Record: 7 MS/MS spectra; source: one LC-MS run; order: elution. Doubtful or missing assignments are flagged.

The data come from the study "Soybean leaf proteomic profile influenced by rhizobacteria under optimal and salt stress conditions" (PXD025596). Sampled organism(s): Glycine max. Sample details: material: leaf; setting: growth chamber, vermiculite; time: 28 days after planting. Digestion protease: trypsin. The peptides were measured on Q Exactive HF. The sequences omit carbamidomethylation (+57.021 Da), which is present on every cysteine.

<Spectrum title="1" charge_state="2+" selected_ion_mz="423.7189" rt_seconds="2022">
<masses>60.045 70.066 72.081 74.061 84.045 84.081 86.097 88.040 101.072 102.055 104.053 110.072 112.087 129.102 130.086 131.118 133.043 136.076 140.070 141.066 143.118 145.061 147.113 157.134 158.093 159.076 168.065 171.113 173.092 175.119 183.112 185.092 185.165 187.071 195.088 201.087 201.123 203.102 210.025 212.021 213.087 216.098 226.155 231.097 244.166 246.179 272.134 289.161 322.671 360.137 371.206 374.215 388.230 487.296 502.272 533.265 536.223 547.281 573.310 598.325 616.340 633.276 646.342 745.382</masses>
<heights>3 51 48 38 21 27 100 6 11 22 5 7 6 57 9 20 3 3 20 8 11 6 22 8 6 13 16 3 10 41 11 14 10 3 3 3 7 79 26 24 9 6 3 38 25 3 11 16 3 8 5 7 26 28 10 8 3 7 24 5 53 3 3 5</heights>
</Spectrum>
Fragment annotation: 175.119 -> y1; 289.161 -> y2; 388.230 -> y3; 487.296 -> y4; 616.340 -> y5; 745.382 -> y6; 231.097 -> b2; 360.137 -> b3; 158.093 -> y1-NH3; 272.134 -> y2-NH3; 371.206 -> y3-NH3; 598.325 -> y5-H2O; 213.087 -> b2-H2O; 74.061 -> a1; 203.102 -> a2; 72.081 -> imm(V); 84.045 -> imm(E-H2O); 102.055 -> imm(E); 112.087 -> imm(R-NH3)
ID: TEEVVNR (99%)

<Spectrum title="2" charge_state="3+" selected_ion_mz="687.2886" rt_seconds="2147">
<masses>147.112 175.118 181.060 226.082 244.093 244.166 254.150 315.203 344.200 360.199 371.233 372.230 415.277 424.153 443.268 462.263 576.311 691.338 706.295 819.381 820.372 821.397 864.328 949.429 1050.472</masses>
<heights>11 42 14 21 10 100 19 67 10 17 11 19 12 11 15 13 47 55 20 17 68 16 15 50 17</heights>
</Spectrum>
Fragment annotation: 175.118 -> y1; 462.263 -> y4; 576.311 -> y5; 691.338 -> y6; 820.372 -> y7; 949.429 -> y8; 1050.472 -> y9; 244.093 -> b2; 226.082 -> b2-H2O; 864.328 -> b8-H2O
ID: ENQSGHDNQTEEDNSSIR (90%)

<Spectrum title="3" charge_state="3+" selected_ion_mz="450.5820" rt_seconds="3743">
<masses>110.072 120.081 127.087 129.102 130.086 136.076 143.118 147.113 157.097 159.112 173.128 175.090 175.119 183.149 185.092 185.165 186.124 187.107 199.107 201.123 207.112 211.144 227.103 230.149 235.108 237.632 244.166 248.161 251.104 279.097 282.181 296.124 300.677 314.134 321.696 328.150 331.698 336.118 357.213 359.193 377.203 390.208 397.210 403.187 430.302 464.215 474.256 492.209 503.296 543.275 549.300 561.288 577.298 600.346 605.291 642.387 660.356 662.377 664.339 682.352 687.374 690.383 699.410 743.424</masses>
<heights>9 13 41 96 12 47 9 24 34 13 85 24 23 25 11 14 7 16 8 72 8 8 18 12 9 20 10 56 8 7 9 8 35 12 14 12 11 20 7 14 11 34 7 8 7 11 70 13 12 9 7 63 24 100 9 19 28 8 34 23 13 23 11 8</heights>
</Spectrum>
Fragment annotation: 147.113 -> y1; 248.161 -> y2; 377.203 -> y3; 474.256 -> y4; 237.632 -> y4++; 561.288 -> y5; 660.356 -> y6; 357.213 -> b3; 577.298 -> b5; 690.383 -> b6; 129.102 -> y1-H2O; 130.086 -> y1-NH3; 230.149 -> y2-H2O; 359.193 -> y3-H2O; 543.275 -> y5-H2O; 549.300 -> a5; 296.124 -> int(SPE-H2O); 314.134 -> int(SPE); 328.150 -> int(PET); 336.118 -> int(DYG); 464.215 -> int(KDYG); 136.076 -> imm(Y)
ID: IKDYGIVSPETK (99%)

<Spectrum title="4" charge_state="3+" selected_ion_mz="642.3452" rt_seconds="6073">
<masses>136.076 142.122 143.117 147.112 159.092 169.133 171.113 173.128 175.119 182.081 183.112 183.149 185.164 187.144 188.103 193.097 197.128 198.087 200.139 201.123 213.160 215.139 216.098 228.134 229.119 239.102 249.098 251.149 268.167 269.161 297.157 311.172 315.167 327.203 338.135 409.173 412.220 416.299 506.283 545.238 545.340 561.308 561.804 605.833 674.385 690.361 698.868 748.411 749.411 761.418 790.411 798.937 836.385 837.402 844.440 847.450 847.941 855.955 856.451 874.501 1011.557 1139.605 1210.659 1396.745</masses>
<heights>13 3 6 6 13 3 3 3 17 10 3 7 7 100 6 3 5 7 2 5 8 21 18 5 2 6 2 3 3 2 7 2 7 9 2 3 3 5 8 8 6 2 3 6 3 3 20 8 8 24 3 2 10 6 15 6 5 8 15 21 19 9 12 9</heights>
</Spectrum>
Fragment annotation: 175.119 -> y1; 416.299 -> y3; 545.340 -> y4; 674.385 -> y5; 761.418 -> y6; 874.501 -> y7; 1011.557 -> y8; 506.283 -> y8++; 1139.605 -> y9; 1210.659 -> y10; 605.833 -> y10++; 1396.745 -> y11; 698.868 -> y11++; 748.411 -> y12++; 798.937 -> y13++; 855.955 -> y14++; 215.139 -> b2; 200.139 -> y3-NH3++; 561.308 -> y9-H2O++; 561.804 -> y9-NH3++; 690.361 -> y11-NH3++; 790.411 -> y13-NH3++; 197.128 -> b2-H2O; 311.172 -> b3-H2O; 412.220 -> b4-H2O; 187.144 -> a2; 173.128 -> int(TV-CO); 183.112 -> int(TV-H2O); 188.103 -> int(NT-CO); 198.087 -> int(NT-H2O); 201.123 -> int(TV); 216.098 -> int(NT); 228.134 -> int(LN); 251.149 -> int(HL); 297.157 -> int(NTV-H2O); 315.167 -> int(NTV); 159.092 -> imm(W); 856.451 -> y14++ iso1
ID: TLNTVWAQHLSEELKR (99%)

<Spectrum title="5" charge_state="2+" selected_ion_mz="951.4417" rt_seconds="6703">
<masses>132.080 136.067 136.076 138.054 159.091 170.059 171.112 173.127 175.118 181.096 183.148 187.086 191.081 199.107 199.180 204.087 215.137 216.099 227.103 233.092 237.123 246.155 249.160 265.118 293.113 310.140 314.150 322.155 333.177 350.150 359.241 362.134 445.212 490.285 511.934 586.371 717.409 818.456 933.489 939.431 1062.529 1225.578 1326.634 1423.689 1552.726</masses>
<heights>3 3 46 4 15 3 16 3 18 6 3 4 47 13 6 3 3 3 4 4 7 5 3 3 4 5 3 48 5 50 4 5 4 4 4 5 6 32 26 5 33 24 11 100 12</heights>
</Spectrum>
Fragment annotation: 175.118 -> y1; 246.155 -> y2; 359.241 -> y3; 586.371 -> y5; 717.409 -> y6; 818.456 -> y7; 933.489 -> y8; 1062.529 -> y9; 1225.578 -> y10; 1326.634 -> y11; 1423.689 -> y12; 1552.726 -> y13; 350.150 -> b2; 322.155 -> a2; 171.112 -> int(PT-CO); 181.096 -> int(PT-H2O); 199.107 -> int(PT); 227.103 -> int(EP); 237.123 -> int(TY-CO); 265.118 -> int(TY); 293.113 -> int(YE); 136.076 -> imm(Y); 159.091 -> imm(W)
ID: YWEPTYEDTMNLIAR (99%)

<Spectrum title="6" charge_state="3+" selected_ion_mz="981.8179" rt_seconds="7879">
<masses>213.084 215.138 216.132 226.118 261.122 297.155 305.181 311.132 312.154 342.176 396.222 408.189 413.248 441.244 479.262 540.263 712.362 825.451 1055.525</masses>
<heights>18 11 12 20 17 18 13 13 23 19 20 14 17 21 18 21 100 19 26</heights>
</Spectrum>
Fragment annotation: 305.181 -> y3; 712.362 -> y6; 825.451 -> y7; 342.176 -> b4; 441.244 -> b5; 216.132 -> y2-H2O; 413.248 -> a5; 213.084 -> int(PD); 261.122 -> int(PY); 312.154 -> int(VPD); 408.189 -> int(PYF); 540.263 -> int(PDVVE)
ID: GLNGVPDVVECSFVQSTVTELPYFASK (60%)

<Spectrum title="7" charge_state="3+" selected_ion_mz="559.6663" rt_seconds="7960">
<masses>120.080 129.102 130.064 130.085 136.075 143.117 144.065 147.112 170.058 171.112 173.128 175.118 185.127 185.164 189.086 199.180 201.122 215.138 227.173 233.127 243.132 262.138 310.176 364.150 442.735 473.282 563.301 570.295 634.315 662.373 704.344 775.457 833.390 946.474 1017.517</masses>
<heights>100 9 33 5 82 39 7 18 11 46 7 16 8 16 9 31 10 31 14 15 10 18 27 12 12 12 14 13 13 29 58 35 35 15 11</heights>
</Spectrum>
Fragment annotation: 147.112 -> y1; 262.138 -> y2; 563.301 -> y5; 662.373 -> y6; 775.457 -> y7; 227.173 -> b2; 129.102 -> y1-H2O; 130.085 -> y1-NH3; 199.180 -> a2; 136.075 -> imm(Y)
ID: LLATLQYVLVTSLDK (90%)
Another precursor seems to contribute: VALEACVQAR/2 at m/z 558.80, with 171.112 -> b2; 175.118 -> y1; 473.282 -> y4; 704.344 -> y6; 833.390 -> y7; 946.474 -> y8; 1017.517 -> y9